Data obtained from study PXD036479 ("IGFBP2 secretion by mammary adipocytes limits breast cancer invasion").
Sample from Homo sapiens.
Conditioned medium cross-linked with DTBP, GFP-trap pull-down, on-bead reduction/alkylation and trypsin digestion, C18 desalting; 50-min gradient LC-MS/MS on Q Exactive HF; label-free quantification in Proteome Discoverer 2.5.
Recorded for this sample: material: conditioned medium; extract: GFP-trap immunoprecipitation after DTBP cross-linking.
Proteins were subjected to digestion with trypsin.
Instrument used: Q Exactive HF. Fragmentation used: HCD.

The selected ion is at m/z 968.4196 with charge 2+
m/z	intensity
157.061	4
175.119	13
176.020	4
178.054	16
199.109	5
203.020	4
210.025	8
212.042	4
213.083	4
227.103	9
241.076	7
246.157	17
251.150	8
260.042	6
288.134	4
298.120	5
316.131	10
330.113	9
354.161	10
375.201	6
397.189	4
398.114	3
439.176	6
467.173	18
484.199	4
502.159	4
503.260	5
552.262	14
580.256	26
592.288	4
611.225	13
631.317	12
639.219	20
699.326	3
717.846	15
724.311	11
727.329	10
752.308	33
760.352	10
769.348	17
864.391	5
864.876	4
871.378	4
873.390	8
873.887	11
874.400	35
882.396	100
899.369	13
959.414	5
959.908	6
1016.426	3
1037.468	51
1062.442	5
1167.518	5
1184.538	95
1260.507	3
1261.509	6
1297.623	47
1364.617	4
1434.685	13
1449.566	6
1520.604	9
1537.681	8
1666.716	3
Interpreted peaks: [(175.119, "y1 +R"), (246.157, "y2 +A"), (375.201, "y3 +E"), (503.260, "y4 +Q"), (631.317, "y5 +Q"), (760.352, "y6 +E"), (874.400, "y7 +N"), (1037.468, "y8 +Y"), (1184.538, "y9 +F"), (1297.623, "y10 +L"), (1434.685, "y11 +H"), (717.846, "y11 2+"), (1537.681, "y12 +C"), (769.348, "y12 2+"), (1666.716, "y13 +E"), (882.396, "y14 2+ +P"), (502.159, "b5"), (639.219, "b6 +H"), (752.308, "b7 +L"), (899.369, "b8 +F"), (1062.442, "b9 +Y"), (1167.518, "y9-NH3"), (873.390, "y14-H2O 2+"), (873.887, "y14-NH3 2+"), (611.225, "a6"), (724.311, "a7"), (871.378, "a8"), (959.414, "prec-H2O 2+"), (959.908, "prec-NH3 2+"), (199.109, "PE-CO internal"), (213.083, "CH-CO internal"), (227.103, "PE internal"), (241.076, "CH internal"), (251.150, "HL internal"), (330.113, "PEC internal"), (354.161, "CHL internal"), (467.173, "PECH internal"), (580.256, "PECHL internal"), (727.329, "PECHLF internal")]
Possible sequences:
- GDPECHLFYNEQQEAR (confidence 99%)
Elemental formula: C82H118N24O29S; Bonds covered: 14 of 15; Observed mass: 1934.825 Da; Order not shown by the fragments: G1-D2